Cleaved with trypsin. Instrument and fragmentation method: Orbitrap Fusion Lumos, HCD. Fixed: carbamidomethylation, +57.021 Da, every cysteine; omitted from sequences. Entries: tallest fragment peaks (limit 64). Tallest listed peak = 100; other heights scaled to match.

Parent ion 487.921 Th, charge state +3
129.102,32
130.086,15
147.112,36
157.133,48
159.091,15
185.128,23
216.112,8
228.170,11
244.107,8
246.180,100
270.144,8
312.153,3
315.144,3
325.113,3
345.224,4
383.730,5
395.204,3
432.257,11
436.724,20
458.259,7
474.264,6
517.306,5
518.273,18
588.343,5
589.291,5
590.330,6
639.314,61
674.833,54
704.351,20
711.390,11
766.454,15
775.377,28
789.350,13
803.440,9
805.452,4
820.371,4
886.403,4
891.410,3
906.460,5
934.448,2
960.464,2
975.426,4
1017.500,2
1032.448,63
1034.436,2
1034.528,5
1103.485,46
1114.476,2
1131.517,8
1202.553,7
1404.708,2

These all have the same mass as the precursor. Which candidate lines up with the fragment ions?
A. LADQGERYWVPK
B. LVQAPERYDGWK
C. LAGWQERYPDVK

C, sequence LAGWQERYPDVK. The b and y ion matches total 5 for A, 2 for B and 8 for C.

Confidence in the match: 0.99
Fragment annotation:
- 129.102: y1-H2O
- 130.086: y1-NH3
- 147.112: y1
- 157.133: a2
- 159.091: immonium W
- 185.128: b2
- 216.112: GW-CO internal
- 228.170: y2-H2O
- 244.107: GW internal
- 246.180: y2
- 312.153: PDV internal
- 315.144: WQ internal
- 458.259: y4
- 639.314: y10²⁺
- 674.833: y11²⁺
- 906.460: y7
- 1017.500: y8-NH3
- 1034.528: y8
Another precursor seems to contribute: THLVSPAVAAATAVR [z=3] - y3 345.224, y5 517.306, y6 588.343, b8 805.452